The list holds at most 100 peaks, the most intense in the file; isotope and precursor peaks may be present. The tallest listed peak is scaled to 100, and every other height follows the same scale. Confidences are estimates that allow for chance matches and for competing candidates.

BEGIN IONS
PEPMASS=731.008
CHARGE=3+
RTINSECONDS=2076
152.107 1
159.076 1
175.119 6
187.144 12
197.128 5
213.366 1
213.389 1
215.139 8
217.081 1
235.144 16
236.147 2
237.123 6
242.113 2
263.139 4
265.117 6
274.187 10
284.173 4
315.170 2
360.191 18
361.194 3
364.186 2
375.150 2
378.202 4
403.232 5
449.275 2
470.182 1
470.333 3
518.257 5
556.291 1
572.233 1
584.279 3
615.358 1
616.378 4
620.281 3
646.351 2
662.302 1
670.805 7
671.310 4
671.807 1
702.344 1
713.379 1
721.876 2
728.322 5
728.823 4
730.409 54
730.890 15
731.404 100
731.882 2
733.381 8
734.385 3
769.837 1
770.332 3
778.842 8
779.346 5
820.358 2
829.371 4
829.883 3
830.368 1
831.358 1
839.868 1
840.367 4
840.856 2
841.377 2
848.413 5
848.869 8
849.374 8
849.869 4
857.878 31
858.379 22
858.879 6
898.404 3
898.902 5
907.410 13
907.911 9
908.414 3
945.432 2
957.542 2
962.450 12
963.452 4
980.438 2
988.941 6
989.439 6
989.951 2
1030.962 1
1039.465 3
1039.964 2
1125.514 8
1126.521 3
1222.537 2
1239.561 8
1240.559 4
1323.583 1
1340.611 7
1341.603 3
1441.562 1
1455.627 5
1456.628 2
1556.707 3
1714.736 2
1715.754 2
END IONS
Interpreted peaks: y1 +R (175.119) | y2 +V (274.187) | y3 +E (403.232) | y4 +D (518.257) | y5 +K (646.351) | y6 +S (733.381) | y7 +D (848.413) | y8 +N (962.450) | y9 +Y (1125.514) | y10 +N (1239.561) | y10²⁺ (620.281) | y11 +T (1340.611) | y11²⁺ (670.805) | y12 +D (1455.627) | y12²⁺ (728.322) | y13²⁺ +T (778.842) | y14²⁺ +T (829.371) | y15 +G (1714.736) | y15²⁺ (857.878) | y16²⁺ +V (907.410) | y17²⁺ +Y (988.941) | y18²⁺ +T (1039.465) | b2 +IT (215.139) | b3 +Y (378.202) | y5-NH3²⁺ (315.170) | y8-NH3 (945.432) | y10-NH3 (1222.537) | y11-NH3 (1323.583) | y11-NH3²⁺ (662.302) | y13-H2O²⁺ (769.837) | y13-NH3²⁺ (770.332) | y14-H2O²⁺ (820.358) | y15-H2O²⁺ (848.869) | y16-H2O²⁺ (898.404) | y16-NH3²⁺ (898.902) | y17-NH3²⁺ (980.438) | b2-H2O (197.128) | b3-H2O (360.191) | a2 (187.144) | int GT (159.076) | int TD (217.081) | int YV-CO (235.144) | int TY-CO (237.123) | int YV (263.139) | int TY (265.117) | int TYV (364.186) | int GTTD (375.150) | int YV-CO+i (236.147) | b3-H2O+i (361.194) | y11²⁺+i (671.310) | y11²⁺+2i (671.807) | y12²⁺+i (728.823) | y6+i (734.385) | y13²⁺+i (779.346) | y15-H2O²⁺+i (849.374) | y15-H2O²⁺+2i (849.869) | y15²⁺+i (858.379) | y15²⁺+2i (858.879) | y16²⁺+i (907.911) | y16²⁺+2i (908.414) | y8+i (963.452) | y17²⁺+i (989.439) | y18²⁺+i (1039.964) | y9+i (1126.521) | y10+i (1240.559) | y11+i (1341.603) | y12+i (1456.628)
Candidate: ITYVGTTDTNYNDSKDEVR - near certain
Modifications: none
Calculated monoisotopic mass: 2190.0077 Da
Share of listed intensity explained: 62%
Precursor neutral mass: 2190.002 Da
Order not shown by the fragments: none

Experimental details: Sample from Maribacter sp. MAR_2009_72. Sample details: strain: MAR_2009_72 (DSM 29384); material: cells; medium: HaHa_100V with 0.3 g/L casamino acids; treatment: galactose; dose: 2 g/L; time: harvest at OD600 0.25. Digestion was done with trypsin. Measured on Q Exactive HF (HCD).